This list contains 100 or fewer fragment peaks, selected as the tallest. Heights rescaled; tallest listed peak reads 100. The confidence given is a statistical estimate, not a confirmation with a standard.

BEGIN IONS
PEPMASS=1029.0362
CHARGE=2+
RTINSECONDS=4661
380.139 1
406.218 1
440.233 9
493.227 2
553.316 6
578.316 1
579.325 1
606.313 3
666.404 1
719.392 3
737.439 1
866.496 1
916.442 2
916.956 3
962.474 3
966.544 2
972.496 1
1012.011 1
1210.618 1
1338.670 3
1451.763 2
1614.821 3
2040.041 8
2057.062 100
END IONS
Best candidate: ILTDYLQDETQALIHQR, probability 99%
Elemental formula: C90H145N25O30; Theoretical neutral mass: 2056.0589 Da; Precursor mass error: -0.5 ppm; Intensity explained: 88%; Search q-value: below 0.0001; Measured neutral mass: 2056.058 Da; Order taken from the database: L2-D4, T10-Q11, H15-R17
Annotated peaks:
- y3 +HQR, 440.233
- y4 +I, 553.316
- y5 +L, 666.404
- y6 +A, 737.439
- y8 +TQ, 966.544
- y10 +DE, 1210.618
- y11 +Q, 1338.670
- y12 +L, 1451.763
- y13 +Y, 1614.821
- y16^2 +LTD, 972.496
- b5, 606.313
- b6 +L, 719.392
- b8 +QD, 962.474
- a5, 578.316
- precursor, 2057.062
- int. LTDY, 493.227

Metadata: Enzyme: trypsin. Run on timsTOF Pro.